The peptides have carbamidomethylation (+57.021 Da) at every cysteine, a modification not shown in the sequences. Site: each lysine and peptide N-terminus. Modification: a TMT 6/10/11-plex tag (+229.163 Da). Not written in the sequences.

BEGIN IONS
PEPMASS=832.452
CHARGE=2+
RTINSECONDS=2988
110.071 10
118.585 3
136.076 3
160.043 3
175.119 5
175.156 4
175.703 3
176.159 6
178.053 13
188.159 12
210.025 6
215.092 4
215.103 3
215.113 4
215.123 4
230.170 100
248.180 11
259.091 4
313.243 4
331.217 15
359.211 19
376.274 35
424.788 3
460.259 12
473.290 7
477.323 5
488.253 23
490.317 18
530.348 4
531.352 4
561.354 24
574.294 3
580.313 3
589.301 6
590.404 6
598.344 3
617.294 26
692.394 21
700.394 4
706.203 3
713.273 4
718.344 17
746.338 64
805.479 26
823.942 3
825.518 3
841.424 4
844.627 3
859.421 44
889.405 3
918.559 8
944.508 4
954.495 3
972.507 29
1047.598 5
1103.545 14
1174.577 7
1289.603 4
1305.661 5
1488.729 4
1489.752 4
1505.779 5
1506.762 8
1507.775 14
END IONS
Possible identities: {"EEEEILMANK": "very high, 99%"}
Elemental formula: C66[13C]8H124N14[15N]2O24S
Explained intensity: 74%
Organism: Homo sapiens
Order taken from the database: none
Ion assignments:
tag ion	230.170
b4	746.338
b5	859.421
y1	376.274
b6	972.507
b3	617.294
y5	805.479
y3	561.354
b2	488.253
y4	692.394
b1	359.211
y2	490.317
a4	718.344
a1	331.217
b7	1103.545
a2	460.259
y6	918.559
b8	1174.577
y2-NH3	473.290
a3	589.301
y7	1047.598
a6	944.508
EE internal	259.091
b6-H2O	954.495
precursor-NH3++	823.942
y8-NH3++	580.313

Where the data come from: Proteolysis: trypsin.